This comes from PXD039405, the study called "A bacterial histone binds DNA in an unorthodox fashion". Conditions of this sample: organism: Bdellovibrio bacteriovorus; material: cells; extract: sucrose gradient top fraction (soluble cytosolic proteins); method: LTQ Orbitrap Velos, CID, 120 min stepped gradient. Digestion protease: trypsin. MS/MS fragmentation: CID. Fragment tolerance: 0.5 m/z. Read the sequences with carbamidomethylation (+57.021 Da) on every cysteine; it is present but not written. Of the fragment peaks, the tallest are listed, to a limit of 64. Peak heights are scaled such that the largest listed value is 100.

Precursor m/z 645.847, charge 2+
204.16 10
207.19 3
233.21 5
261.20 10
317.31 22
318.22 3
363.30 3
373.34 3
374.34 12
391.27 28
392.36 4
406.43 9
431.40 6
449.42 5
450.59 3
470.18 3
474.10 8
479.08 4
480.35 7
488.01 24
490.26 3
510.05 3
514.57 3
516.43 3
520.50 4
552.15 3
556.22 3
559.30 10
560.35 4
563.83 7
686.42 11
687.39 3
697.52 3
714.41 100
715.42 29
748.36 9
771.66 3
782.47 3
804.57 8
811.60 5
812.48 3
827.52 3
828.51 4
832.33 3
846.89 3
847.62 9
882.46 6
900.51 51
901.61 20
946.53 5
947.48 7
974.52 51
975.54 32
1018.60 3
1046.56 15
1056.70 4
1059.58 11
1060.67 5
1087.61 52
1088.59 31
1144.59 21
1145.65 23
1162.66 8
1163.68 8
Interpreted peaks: 204.16 (y2+), 317.31 (y3+), 480.35 (y4+), 900.51 (y8+), 1056.70 (y9+), 391.27 (b3+), 714.41 (b6+), 811.60 (b7+), 406.43 (b7++), 974.52 (b8+), 488.01 (b8++), 1087.61 (b9+), 1144.59 (b10+), 882.46 (y8-H2O+), 373.34 (b3-H2O+), 374.34 (b3-NH3+), 697.52 (b6-NH3+), 207.19 (a2+), 363.30 (a3+), 686.42 (a6+), 946.53 (a8+), 1059.58 (a9+), 392.36 (b3+ isotope), 715.42 (b6+ isotope), 812.48 (b7+ isotope), 901.61 (y8+ isotope), 975.54 (b8+ isotope), 1088.59 (b9+ isotope)
Best candidate: SFRPPEPYLGK (high, 99%)
Chemical formula: C61H91N15O16
Bond coverage: 7 of 10